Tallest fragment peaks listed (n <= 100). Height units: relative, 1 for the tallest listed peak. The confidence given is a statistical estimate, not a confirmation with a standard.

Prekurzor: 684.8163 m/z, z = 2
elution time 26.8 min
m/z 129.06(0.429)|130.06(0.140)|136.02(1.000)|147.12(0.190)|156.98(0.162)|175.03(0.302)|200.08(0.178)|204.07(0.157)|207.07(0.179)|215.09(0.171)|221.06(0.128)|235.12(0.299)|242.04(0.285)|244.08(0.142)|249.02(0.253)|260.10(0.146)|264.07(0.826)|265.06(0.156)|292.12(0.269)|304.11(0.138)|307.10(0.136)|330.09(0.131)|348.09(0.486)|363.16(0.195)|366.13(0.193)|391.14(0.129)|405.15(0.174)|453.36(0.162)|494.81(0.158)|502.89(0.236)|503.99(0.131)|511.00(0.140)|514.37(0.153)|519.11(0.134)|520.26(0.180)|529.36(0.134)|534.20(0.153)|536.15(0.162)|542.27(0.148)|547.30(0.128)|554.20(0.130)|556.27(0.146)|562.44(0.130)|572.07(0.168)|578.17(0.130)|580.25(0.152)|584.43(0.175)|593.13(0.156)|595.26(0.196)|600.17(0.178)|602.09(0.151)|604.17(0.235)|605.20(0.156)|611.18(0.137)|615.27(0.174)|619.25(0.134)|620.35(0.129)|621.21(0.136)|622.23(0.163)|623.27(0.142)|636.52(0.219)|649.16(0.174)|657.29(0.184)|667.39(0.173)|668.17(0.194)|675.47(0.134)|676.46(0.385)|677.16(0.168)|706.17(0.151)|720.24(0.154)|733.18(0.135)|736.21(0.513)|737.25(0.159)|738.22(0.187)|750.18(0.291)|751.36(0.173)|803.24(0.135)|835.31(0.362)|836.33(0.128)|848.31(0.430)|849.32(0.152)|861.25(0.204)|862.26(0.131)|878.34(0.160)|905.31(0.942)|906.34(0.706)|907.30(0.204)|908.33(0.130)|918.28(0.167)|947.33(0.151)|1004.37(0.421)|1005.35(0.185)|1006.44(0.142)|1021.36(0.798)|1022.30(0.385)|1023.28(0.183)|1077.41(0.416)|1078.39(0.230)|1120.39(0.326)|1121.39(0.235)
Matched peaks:
147.12 → y1
307.10 → y2
536.15 → y4
649.16 → y5
750.18 → y6
878.34 → y7
1077.41 → y9
129.06 → b1
292.12 → b2
363.16 → b3
619.25 → b5
720.24 → b6
264.07 → a2
136.02 → Y immonium
751.36 → y6 isotope
1078.39 → y9 isotope
First choice: [Carbamidomethyl]-AYAQQTLDNC[Carbamidomethyl]K (0.70)
Observed mass: 1367.618 Da

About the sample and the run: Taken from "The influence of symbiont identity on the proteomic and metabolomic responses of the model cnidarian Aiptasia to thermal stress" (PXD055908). The sample is from Exaiptasia diaphana. Sample details: material: host tissue fraction (symbionts removed). Protein cleavage by trypsin. Mass spectrometer: Orbitrap Fusion Lumos. Fragmentation method: HCD. Fragment m/z values are accurate only to about 0.5.